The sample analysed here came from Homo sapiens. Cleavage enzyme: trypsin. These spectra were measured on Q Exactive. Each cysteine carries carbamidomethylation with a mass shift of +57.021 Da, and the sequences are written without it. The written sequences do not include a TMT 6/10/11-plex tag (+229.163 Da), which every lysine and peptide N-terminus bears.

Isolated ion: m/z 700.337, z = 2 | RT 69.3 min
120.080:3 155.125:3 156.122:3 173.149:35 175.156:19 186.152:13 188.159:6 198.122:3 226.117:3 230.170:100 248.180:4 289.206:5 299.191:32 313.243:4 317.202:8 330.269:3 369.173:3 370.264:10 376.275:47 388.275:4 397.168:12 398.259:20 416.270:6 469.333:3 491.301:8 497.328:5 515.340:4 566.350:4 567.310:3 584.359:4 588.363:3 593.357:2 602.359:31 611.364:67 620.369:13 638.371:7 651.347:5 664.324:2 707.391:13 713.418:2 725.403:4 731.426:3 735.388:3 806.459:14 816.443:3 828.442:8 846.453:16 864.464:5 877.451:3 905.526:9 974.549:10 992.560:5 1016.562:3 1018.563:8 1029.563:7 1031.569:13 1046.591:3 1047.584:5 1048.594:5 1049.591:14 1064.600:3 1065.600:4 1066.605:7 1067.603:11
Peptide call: S[+79.9663]VVS[+79.9663]FDK, probability 0.99
Organism: Homo sapiens
Measured neutral mass: 1398.659 Da
Fragment ions: 120.080 is imm. F | 230.170 is intact tag | 369.173 is a1 | 376.275 is y1 | 397.168 is b1 | 398.259 is b2-H3PO4 | 491.301 is y2 | 497.328 is b3-H3PO4 | 567.310 is a3 | 620.369 is y3-H2O | 638.371 is y3 | 651.347 is p-H3PO4^2 | 664.324 is b4-H3PO4 | 707.391 is y4-H3PO4 | 806.459 is y5-H3PO4 | 905.526 is y6-H3PO4